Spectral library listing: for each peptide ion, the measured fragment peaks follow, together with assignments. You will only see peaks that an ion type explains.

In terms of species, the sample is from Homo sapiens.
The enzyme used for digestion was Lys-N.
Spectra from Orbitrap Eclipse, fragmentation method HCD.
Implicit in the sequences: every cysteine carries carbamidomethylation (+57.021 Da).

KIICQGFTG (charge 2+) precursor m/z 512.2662
[120.080, 10000] = F immonium
[133.043, 917] = C(cam) immonium
[159.076, 1729] = y2-H2O
[177.086, 8857] = y2
[186.087, 826] = internal QG
[214.191, 746] = a2
[242.185, 801] = b2
[274.122, 924] = internal IC
[289.096, 1471] = internal CQ
[306.144, 973] = y3-H2O
[322.184, 814] = b5++
[346.116, 1715] = internal CQG
[350.692, 705] = b6++
[355.269, 2128] = b3
[363.164, 1255] = y4-H2O
[402.177, 852] = internal ICQ
[459.201, 1027] = internal ICQG
[466.239, 720] = b8-NH3++
[493.187, 1738] = internal CQGF
[503.260, 747] = precursor-H2O++
[515.298, 986] = b4
[643.355, 757] = b5
[651.254, 890] = y6-H2O
[672.384, 676] = a6
[683.351, 1130] = b6-NH3
[700.380, 5068] = b6
[764.331, 632] = y7-H2O
[819.453, 2172] = a7
[830.419, 905] = b7-NH3
[847.447, 4114] = b7
Assignment confidence: 0.99

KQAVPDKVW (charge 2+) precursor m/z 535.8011
[205.098, 5247] = y1
[239.149, 1944] = b2-H2O
[240.135, 2562] = b2-NH3
[299.170, 2988] = internal QAV
[304.165, 3232] = y2
[341.181, 9724] = internal PDK
[424.753, 2353] = b8-H2O++
[425.244, 2188] = b8-NH3++
[427.266, 8291] = b4
[433.758, 3217] = b8++
[440.249, 8291] = internal VPDK
[639.343, 4496] = b6
[644.339, 10000] = y5
[767.439, 5552] = b7
[814.439, 2001] = y7
[866.513, 2354] = b8
Assignment confidence: 0.99